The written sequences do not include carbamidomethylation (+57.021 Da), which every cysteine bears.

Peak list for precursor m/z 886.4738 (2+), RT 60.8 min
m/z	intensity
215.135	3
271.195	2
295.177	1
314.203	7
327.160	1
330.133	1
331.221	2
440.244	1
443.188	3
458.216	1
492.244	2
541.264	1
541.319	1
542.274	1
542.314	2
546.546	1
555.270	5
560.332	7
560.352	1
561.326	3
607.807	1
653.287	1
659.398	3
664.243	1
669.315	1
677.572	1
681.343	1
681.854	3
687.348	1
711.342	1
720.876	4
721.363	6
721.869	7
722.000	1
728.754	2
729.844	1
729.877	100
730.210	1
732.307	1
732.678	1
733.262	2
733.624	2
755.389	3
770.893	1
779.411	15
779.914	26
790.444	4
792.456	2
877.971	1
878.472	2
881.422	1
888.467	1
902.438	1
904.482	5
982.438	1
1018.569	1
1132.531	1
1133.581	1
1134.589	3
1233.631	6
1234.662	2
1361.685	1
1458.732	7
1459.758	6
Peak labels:
- 729.877: y13^2+
- 779.914: y14^2+ isotope
- 779.411: y14^2+
- 314.203: b3
- 721.869: y13-NH3^2+ isotope
- 1458.732: y13
- 560.332: y5
- 721.363: y13-NH3^2+
- 1233.631: y11
- 904.482: y8
- 555.270: PQTDL internal
- 720.876: y13-H2O^2+
- 790.444: y7
- 659.398: y6
- 215.135: b2
- 755.389: b7
- 542.314: y5-H2O
- 878.472: precursor-NH3^2+ isotope
- 669.315: PQTDLN internal
- 458.216: QTDL internal
- 877.971: precursor-NH3^2+
- 1361.685: y12
- 770.893: y14-NH3^2+
- 327.160: PQT internal
- 681.343: y12^2+
Top hit: TIVPQTDLNMVTQLAK (very high, 99%)
Formula: C77H134N20O25S | Calculated monoisotopic mass: 1770.9550 Da | Precursor mass error: -12.4 ppm | Bonds covered: 9 of 15 | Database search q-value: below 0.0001 | Neutral mass: 1770.933 Da | Order taken from the database: T1-I2, T6-D7, T12-K16

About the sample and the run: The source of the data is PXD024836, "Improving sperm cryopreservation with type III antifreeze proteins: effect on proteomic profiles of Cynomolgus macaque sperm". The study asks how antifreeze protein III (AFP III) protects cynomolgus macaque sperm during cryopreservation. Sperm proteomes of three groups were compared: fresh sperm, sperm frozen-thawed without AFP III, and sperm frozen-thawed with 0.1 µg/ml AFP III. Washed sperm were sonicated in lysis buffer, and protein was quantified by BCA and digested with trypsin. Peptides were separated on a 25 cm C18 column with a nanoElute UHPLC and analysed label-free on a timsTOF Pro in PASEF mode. Conditions of this sample: organism: Macaca fascicularis; material: sperm. Protein cleavage by trypsin. These spectra were measured on timsTOF Pro.